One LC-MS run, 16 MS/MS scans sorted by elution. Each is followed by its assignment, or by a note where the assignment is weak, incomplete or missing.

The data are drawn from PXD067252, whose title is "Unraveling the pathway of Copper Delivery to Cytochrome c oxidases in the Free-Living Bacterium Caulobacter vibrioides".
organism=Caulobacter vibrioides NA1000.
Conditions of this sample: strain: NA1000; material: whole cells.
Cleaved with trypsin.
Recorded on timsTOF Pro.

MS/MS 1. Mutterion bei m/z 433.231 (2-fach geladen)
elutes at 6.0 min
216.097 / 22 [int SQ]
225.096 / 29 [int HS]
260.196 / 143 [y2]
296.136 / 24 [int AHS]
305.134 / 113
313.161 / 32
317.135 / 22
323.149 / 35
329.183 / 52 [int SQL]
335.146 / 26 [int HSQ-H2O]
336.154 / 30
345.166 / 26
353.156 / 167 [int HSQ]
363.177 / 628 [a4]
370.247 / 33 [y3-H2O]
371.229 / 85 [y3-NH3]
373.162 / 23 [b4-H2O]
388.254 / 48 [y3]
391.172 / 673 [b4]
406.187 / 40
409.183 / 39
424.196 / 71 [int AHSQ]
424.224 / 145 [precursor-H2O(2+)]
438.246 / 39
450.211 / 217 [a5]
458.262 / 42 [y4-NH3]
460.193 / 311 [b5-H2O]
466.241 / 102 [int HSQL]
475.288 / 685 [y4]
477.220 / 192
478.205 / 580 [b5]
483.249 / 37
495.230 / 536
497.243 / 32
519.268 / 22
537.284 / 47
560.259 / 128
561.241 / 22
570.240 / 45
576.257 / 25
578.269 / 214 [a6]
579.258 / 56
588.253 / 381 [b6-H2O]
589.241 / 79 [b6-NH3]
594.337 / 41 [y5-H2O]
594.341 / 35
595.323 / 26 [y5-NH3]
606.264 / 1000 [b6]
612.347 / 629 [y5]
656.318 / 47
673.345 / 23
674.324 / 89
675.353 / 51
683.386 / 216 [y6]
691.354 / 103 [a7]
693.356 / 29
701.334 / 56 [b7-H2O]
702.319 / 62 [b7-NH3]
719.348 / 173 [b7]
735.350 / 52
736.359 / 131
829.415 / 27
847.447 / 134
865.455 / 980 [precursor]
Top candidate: (pyro)-EAAHSQLK
Estimated probability: 0.75

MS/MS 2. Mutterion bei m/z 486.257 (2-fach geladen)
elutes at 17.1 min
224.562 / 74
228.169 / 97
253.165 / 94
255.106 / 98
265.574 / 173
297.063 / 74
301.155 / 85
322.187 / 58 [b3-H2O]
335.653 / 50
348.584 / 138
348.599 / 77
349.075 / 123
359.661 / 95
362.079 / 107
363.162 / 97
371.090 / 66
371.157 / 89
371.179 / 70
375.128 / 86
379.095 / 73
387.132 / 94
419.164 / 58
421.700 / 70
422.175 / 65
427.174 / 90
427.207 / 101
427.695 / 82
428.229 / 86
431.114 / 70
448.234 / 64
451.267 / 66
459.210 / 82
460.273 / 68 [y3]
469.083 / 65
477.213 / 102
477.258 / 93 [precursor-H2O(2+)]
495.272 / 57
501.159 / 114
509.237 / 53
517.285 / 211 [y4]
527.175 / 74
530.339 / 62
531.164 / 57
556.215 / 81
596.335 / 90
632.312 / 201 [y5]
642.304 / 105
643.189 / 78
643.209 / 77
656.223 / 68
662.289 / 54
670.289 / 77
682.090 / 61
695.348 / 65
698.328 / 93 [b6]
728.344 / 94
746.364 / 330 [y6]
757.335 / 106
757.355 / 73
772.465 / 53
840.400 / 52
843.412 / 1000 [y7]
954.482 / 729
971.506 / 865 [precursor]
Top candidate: KPNN(deam)GWVR
Estimated probability: 0.99
Bonds covered: 6 of 7
From protein: Inner membrane-spanning protein YciB (yciB, A0A0H3CE37)
Residues: 13-20

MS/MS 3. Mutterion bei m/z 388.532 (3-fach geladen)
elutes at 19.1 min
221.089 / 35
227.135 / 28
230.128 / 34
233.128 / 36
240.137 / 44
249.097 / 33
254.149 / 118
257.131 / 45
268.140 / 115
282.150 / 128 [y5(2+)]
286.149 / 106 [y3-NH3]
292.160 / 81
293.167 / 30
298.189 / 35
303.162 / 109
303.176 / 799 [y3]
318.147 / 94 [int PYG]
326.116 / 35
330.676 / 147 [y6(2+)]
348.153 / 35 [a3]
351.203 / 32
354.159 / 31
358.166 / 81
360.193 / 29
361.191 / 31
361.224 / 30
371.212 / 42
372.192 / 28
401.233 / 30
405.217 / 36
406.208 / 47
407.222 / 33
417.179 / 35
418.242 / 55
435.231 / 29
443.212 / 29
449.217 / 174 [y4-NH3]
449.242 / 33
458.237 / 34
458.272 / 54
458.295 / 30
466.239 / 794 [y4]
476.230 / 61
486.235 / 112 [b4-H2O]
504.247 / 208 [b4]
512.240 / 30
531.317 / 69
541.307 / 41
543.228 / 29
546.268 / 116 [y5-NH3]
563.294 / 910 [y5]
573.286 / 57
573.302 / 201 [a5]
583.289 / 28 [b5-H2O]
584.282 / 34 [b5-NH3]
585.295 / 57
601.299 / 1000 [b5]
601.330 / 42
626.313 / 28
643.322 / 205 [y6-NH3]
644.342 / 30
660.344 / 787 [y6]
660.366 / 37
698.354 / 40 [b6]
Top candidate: (pyro)-ETYKPPYGAR
Estimated probability: 0.40

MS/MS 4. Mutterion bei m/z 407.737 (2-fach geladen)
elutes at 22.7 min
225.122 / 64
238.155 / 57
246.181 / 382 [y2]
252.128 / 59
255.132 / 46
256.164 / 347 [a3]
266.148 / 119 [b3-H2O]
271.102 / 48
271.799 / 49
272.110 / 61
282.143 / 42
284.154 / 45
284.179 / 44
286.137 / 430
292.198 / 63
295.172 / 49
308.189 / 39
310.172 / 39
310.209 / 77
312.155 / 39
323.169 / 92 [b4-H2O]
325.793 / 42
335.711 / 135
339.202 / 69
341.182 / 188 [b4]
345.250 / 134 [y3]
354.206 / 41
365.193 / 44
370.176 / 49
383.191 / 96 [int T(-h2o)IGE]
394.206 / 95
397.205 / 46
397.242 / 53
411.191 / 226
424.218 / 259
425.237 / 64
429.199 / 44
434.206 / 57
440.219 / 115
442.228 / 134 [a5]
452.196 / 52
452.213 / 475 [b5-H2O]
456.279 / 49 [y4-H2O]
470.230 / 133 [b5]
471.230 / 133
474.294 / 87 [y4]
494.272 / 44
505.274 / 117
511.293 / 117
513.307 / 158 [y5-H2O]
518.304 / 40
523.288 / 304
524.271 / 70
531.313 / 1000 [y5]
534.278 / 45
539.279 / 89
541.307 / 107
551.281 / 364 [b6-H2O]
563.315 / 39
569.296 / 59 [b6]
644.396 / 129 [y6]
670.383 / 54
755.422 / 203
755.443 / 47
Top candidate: ST(-h2o)IGEVVK
Estimated probability: 0.50
Runners-up: S(-h2o)TIGEVVK, 0.40
Too few site-determining ions to place the modification firmly.
From protein: Aminopeptidase (CCNA_02933, A0A0H3CBT6)
Residues: 446-453

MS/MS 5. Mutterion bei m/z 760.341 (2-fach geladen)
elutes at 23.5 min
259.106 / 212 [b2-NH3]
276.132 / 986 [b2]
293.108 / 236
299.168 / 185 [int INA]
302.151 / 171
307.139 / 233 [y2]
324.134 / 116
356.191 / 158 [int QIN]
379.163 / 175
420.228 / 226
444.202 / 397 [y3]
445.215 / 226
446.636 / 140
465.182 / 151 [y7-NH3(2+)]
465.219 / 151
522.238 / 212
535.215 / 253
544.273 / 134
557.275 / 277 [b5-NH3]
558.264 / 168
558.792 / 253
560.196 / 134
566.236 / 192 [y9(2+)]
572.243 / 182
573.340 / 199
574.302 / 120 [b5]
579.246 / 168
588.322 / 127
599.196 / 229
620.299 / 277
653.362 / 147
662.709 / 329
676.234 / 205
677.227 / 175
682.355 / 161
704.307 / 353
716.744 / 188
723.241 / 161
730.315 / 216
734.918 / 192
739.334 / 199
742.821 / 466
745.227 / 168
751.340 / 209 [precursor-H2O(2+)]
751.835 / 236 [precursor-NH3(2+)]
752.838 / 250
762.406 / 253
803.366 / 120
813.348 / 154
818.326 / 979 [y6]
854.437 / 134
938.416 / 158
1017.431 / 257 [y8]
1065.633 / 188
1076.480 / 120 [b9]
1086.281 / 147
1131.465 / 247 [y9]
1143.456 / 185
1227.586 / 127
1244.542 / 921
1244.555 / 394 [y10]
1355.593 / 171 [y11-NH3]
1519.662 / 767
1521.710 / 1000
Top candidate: FQINAQN(deam)C(cam)VHC(cam)K
Estimated probability: 0.95
Bonds covered: 7 of 11
From protein: Electron transfer flavoprotein-ubiquinone oxidoreductase (fzeA, A0A0H3C7Z9)
Residues: 520-531

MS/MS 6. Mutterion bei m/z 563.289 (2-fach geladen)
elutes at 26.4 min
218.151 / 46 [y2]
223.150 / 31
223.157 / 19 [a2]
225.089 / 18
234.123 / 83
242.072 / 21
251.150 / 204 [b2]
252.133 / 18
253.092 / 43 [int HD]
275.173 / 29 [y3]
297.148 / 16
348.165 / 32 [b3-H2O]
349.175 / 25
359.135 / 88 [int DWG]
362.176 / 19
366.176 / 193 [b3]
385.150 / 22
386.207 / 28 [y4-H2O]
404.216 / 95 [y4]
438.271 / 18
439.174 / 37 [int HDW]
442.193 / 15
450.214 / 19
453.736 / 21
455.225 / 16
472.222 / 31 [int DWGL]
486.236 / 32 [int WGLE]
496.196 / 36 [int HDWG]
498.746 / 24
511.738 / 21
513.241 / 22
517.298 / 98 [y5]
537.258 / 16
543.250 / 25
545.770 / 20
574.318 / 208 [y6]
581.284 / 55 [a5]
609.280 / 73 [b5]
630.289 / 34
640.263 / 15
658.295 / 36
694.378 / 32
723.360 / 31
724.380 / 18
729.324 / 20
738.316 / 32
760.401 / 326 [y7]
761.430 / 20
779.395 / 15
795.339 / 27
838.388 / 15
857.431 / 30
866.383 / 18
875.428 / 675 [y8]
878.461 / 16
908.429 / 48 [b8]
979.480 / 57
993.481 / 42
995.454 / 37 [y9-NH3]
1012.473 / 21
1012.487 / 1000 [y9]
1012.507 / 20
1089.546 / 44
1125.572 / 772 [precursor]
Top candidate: LHDWGLEGAK
Estimated probability: 0.99
Bonds covered: 8 of 9
From protein: NADH-quinone oxidoreductase subunit F (nuoF, A0A0H3C9B9)
Residues: 18-27

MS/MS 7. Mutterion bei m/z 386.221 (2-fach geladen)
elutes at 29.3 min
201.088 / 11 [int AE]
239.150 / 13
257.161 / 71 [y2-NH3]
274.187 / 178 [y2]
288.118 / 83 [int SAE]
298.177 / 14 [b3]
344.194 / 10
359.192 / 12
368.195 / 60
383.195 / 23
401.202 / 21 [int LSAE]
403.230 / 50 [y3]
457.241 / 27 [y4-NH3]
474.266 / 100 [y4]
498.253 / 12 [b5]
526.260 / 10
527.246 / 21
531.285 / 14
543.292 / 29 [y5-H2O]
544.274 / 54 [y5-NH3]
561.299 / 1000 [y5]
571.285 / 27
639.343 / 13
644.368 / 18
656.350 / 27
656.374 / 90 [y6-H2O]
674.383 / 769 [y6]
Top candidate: PLSAEVR
Estimated probability: 0.99
Bonds covered: 5 of 6
From protein: NAD-specific glutamate dehydrogenase GdhZ (gdhZ, A0A0H3C571)
Residues: 1051-1057

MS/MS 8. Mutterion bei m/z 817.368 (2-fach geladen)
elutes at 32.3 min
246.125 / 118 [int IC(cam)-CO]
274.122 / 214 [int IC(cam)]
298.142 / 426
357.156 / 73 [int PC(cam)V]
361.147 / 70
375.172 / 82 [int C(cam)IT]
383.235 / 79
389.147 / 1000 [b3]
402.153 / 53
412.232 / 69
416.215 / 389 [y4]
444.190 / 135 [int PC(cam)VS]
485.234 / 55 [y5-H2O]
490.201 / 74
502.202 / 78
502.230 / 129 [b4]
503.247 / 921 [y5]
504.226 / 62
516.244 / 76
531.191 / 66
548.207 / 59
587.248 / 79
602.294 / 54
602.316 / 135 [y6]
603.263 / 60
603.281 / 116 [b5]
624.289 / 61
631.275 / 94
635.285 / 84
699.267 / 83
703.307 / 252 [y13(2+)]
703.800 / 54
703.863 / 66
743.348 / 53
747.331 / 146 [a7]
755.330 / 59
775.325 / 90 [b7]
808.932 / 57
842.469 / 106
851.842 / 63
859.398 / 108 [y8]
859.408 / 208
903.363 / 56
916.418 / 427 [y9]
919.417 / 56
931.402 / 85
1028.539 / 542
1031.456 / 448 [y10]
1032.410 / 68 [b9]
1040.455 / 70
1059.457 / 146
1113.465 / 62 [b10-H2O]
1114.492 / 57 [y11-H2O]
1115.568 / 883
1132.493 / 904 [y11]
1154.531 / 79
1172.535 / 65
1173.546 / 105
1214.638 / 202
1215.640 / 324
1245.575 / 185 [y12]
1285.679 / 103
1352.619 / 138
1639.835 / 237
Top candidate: DIC(cam)ITN(deam)GPC(cam)VSPDGK
Estimated probability: 0.99
Bonds covered: 9 of 14
From protein: D-xylonolactone lactonase (xylC, Q9A9Z1)
Residues: 140-154

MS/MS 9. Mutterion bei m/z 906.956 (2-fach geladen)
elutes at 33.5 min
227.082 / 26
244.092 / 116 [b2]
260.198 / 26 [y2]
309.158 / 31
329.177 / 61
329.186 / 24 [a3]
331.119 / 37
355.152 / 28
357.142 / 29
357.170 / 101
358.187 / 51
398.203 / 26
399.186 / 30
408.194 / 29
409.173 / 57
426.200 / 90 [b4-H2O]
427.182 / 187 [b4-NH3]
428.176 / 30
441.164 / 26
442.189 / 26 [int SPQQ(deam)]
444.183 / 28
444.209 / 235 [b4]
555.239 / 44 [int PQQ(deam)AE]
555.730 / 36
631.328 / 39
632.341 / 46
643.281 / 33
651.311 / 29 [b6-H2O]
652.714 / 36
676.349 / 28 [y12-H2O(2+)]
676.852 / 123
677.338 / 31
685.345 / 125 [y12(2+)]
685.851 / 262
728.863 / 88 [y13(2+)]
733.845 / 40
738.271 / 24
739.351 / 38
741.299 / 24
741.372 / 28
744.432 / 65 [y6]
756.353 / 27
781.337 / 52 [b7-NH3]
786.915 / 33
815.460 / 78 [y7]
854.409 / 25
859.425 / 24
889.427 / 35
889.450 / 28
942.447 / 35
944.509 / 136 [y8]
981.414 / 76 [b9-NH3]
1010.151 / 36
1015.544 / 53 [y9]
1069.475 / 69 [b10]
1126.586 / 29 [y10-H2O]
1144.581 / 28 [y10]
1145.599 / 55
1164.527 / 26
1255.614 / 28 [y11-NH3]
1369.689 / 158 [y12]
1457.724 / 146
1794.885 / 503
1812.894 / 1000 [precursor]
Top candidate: QDISPQQ(deam)AEALNEQLK
Estimated probability: 0.99
Bonds covered: 9 of 15
From protein: Small ribosomal subunit protein bS6 (rpsF, B8GVN6)
Residues: 12-27

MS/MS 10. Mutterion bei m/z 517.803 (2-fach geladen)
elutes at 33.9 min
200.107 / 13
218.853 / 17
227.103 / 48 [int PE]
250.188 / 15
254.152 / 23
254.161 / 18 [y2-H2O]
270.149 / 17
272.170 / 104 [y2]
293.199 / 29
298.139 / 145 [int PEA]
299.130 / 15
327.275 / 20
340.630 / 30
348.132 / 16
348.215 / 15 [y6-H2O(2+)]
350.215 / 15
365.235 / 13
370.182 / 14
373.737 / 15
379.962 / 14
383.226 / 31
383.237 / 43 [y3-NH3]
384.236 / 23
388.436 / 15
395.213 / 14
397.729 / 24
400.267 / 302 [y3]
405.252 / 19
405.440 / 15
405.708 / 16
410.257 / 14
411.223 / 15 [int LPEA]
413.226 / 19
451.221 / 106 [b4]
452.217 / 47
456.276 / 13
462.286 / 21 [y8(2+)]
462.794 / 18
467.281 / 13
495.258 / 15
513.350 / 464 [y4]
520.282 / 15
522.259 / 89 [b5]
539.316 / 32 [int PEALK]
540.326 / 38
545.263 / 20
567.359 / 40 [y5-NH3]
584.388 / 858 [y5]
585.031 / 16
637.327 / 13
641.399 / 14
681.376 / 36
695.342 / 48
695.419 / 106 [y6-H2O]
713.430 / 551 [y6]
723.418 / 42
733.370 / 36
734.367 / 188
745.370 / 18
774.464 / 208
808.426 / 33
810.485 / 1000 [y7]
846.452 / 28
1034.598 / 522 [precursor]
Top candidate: (pyro)-ELPEALKPR
Estimated probability: 0.90
Bonds covered: 7 of 8
From protein: Small heat shock protein (CCNA_02341, A0A0H3CAF1)
Residues: 125-133

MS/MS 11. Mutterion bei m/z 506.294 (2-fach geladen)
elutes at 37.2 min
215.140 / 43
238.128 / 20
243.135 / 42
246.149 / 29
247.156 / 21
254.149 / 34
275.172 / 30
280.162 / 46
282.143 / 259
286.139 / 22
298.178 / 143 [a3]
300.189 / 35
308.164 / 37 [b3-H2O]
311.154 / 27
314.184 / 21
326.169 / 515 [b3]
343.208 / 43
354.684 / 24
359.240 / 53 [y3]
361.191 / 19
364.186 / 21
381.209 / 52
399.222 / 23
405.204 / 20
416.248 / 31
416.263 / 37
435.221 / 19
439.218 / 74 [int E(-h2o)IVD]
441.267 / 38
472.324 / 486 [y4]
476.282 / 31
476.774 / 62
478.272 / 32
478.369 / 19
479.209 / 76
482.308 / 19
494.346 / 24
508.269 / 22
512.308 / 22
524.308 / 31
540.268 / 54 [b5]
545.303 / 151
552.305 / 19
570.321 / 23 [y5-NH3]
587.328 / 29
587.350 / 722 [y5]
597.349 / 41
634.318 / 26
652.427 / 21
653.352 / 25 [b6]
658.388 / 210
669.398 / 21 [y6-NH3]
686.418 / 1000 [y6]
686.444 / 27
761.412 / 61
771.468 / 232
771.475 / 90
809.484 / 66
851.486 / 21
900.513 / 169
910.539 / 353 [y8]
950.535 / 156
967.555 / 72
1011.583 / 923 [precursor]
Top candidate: TE(-h2o)IVDIIAR
Estimated probability: 0.60
Runners-up: T(-h2o)EIVDIIAR, 0.30
Too few site-determining ions to place the modification firmly.
From protein: Enolase (eno, B8GW68)
Residues: 2-10

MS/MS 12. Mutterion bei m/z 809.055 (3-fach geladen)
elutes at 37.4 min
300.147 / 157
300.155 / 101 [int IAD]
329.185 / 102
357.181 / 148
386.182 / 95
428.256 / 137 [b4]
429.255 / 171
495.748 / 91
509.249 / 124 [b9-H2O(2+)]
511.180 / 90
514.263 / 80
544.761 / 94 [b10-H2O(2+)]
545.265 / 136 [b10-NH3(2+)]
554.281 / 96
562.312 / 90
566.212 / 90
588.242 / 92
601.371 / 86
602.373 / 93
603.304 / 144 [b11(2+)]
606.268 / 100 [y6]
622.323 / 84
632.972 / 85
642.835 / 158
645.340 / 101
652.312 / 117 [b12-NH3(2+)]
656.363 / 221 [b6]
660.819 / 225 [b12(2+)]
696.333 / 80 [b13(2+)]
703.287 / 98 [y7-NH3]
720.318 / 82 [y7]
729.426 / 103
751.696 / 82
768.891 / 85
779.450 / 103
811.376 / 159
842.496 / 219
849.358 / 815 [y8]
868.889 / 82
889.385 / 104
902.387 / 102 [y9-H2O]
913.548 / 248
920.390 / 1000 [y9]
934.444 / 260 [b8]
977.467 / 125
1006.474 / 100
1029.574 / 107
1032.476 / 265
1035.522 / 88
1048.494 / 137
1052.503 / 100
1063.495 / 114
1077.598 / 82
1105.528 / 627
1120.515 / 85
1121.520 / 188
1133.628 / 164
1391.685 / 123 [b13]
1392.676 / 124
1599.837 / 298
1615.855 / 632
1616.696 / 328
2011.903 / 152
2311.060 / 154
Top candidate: KIADLDYDTAVDALAENGDDTAK picked at isotope +1
Estimated probability: 0.90
Bonds covered: 10 of 22
From protein: Two-component response regulator (CCNA_02783, A0A0H3CD37)
Residues: 457-479

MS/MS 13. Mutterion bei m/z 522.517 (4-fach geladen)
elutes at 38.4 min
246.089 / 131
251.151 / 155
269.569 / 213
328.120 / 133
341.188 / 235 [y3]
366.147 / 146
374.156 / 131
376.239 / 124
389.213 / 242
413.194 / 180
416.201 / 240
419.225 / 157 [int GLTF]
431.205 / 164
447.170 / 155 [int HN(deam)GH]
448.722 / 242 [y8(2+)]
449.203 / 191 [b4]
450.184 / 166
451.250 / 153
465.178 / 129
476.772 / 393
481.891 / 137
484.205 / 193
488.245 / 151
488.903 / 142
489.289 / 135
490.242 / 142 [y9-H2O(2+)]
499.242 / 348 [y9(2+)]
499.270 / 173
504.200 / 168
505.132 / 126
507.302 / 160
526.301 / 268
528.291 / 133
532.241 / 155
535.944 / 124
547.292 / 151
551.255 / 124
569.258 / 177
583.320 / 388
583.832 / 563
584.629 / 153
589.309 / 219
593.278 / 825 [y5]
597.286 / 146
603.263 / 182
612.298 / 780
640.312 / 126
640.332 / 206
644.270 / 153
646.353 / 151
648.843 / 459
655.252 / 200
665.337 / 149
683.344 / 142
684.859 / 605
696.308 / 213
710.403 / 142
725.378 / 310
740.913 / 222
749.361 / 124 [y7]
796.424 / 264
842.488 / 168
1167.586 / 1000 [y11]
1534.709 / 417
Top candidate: STIM(ox)PQFVGLTFGVHN(deam)GHK
Estimated probability: 0.85
Bonds covered: 7 of 18
From protein: Small ribosomal subunit protein uS19 (rpsS, B8H4D8)
Residues: 38-56

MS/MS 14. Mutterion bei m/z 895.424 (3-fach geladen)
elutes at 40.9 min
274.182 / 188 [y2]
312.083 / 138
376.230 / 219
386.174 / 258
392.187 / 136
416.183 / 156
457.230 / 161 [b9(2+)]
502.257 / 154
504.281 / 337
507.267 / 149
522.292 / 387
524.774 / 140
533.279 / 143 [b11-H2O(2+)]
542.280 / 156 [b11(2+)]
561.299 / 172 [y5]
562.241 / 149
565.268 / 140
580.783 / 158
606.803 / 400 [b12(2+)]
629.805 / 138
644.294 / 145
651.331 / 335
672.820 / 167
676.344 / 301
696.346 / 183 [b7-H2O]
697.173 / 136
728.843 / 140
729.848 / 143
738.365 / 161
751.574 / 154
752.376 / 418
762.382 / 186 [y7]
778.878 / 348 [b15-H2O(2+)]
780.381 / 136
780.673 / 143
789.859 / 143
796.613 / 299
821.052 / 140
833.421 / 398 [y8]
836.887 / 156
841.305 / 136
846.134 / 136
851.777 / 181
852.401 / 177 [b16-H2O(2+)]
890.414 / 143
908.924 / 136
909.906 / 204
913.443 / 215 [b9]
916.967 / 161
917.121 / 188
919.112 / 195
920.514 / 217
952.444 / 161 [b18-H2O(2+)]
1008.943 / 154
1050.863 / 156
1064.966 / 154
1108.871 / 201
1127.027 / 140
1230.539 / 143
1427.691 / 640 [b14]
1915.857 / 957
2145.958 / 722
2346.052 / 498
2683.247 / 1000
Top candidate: TFHIGGTAQVAEQSFFEASNEGTVR picked at isotope +1
Estimated probability: 0.55
Runners-up: TFHIGGTAQVAEQ(deam)SFFEASNEGTVR, 0.10
The 1 Da shift has two readings: isotope or deamidation.

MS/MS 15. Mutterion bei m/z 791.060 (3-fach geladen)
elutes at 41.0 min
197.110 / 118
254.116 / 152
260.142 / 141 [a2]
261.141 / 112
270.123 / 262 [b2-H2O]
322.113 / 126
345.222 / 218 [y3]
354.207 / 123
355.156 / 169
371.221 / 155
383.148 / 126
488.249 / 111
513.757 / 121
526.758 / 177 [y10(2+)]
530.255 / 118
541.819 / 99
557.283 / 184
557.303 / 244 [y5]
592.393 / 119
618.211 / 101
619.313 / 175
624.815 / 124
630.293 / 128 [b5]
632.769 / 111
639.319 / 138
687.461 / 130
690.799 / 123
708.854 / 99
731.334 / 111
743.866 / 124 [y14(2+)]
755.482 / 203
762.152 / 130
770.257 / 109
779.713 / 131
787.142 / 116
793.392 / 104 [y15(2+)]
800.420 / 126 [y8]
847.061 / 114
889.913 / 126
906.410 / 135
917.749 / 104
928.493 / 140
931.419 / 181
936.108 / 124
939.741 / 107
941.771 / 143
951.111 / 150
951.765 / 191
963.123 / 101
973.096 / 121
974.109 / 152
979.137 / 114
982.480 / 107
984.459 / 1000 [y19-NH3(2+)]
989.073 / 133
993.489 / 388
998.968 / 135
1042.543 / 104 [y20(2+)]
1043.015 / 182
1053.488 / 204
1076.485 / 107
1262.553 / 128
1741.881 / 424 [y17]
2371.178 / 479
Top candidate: WTVENGVVASYIHN(deam)ATAPDLGR
Estimated probability: 0.75

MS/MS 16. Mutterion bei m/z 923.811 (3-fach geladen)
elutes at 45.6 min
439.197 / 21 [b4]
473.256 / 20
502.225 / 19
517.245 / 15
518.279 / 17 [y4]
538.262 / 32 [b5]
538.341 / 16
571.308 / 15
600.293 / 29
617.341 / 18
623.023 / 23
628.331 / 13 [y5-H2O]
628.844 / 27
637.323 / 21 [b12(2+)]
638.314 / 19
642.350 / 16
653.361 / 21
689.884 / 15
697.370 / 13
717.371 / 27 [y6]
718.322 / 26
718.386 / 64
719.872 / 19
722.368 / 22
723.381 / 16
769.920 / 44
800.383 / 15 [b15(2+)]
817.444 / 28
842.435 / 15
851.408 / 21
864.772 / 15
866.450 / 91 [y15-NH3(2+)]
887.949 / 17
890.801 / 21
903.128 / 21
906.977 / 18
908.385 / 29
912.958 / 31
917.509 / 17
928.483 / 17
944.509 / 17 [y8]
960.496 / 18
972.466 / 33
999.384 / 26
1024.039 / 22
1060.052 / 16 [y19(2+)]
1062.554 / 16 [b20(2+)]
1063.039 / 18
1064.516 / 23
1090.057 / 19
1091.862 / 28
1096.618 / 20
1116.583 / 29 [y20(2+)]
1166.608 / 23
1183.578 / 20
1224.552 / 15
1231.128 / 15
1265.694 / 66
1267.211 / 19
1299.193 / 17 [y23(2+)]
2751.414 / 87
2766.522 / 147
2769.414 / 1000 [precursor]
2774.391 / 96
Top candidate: TAHEVLAELGHN(deam)NDPLLQVAQELEK
Estimated probability: 0.45
Runners-up: TAHEVLAELGHNN(deam)DPLLQVAQELEK, 0.10
Too few site-determining ions to place the modification firmly.